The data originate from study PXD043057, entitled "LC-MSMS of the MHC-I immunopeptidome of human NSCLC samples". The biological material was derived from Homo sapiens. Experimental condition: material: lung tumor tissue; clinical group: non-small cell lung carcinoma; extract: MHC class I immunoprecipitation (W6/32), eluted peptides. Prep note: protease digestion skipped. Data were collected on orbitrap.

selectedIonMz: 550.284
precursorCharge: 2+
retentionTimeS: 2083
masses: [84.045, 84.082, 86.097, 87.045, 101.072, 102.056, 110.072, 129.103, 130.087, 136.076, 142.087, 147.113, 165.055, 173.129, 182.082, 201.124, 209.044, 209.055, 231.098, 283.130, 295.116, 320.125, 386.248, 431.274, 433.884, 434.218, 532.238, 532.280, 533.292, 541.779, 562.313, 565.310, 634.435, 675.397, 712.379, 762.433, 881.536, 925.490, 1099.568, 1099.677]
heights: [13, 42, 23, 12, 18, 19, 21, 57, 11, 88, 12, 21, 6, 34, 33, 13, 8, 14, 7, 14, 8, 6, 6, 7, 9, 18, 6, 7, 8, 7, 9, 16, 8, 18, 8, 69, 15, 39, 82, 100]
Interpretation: SSYSLMRQK (prob. 99%)
Calculated monoisotopic mass: 1098.5492 Da | Explained intensity: 46% | Backbone bonds with an ion: 6 of 8 | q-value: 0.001 | Taxon: Homo sapiens | Precursor neutral mass: 1098.553 Da | Residues the ladder does not order: R7-Q8
Fragment assignments: 84.045: immonium Q-NH3, 84.082: immonium K-NH3, 86.097: immonium L/I, 101.072: immonium Q, 129.103: y1-H2O, 130.087: y1-NH3, 136.076: immonium Y, 147.113: y1, 320.125: b3-H2O, 431.274: y3, 562.313: y4, 675.397: y5, 762.433: y6, 925.490: y7